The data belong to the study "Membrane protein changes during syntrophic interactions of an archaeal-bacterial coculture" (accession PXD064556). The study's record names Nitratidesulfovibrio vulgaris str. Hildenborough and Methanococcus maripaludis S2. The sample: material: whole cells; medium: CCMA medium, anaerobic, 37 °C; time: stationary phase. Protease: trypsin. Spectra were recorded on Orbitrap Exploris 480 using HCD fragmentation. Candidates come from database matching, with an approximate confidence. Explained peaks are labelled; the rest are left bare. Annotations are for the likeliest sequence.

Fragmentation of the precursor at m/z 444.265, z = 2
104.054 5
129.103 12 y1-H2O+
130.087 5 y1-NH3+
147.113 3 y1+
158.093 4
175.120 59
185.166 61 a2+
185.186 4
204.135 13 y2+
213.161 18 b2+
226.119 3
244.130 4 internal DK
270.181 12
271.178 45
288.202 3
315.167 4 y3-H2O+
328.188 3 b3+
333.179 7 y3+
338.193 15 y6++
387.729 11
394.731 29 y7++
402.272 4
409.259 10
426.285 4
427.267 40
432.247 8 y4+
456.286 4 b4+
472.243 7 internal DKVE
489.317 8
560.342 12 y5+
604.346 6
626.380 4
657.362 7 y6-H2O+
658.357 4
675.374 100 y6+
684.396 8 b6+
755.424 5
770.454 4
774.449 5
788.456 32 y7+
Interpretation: VLDKVEGK
Match confidence: secure, 99%
Formula: C39H70N10O13 | Monoisotopic mass: 886.5124 Da | Backbone bonds with an ion: 7 of 7 | Source protein: Lipoprotein, putative (DVU_2496, Q728V6) | Organism: Nitratidesulfovibrio vulgaris | Precursor neutral mass: 886.515 Da | Order not shown by the fragments: none